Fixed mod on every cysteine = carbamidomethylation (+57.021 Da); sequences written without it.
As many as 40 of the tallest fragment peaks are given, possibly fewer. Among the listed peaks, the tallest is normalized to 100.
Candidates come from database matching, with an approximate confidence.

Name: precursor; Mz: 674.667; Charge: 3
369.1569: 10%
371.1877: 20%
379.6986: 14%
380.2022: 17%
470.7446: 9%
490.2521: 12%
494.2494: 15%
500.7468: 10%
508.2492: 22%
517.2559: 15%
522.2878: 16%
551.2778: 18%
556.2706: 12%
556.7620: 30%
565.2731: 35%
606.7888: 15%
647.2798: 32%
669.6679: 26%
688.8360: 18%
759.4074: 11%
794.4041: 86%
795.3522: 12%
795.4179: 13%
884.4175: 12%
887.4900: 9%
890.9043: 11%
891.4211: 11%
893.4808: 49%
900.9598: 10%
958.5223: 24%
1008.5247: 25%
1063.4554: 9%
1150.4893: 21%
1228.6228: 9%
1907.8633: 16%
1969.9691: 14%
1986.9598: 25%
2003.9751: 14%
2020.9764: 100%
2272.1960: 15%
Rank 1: ELHHLQEQNVSNAFLDK
Probability correct: 90%
Not ruled out: none
Modifications: none
Formula: C88H136N26O29
Explained intensity: 37%
Backbone bonds with an ion: 6 of 16
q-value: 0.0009
Protein: Ceruloplasmin (CP, P00450)
Protein positions: 754-770
Measured neutral mass: 2020.979 Da
Labelled peaks: 371.1877 (b6-NH3²⁺), 379.6986 (b6²⁺), 508.2492 (b8²⁺), 517.2559 (b4), 522.2878 (y4), 556.2706 (b9-H2O²⁺), 556.7620 (b9-NH3²⁺), 565.2731 (b9²⁺), 794.4041 (y7), 893.4808 (y8), 1228.6228 (b10)

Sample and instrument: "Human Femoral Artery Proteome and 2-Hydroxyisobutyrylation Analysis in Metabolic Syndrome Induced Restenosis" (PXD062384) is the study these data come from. Species: Homo sapiens. Peptides were produced with trypsin as the protease. MS instrument: timsTOF Pro. Note that fragments of known charge are reported as if singly charged.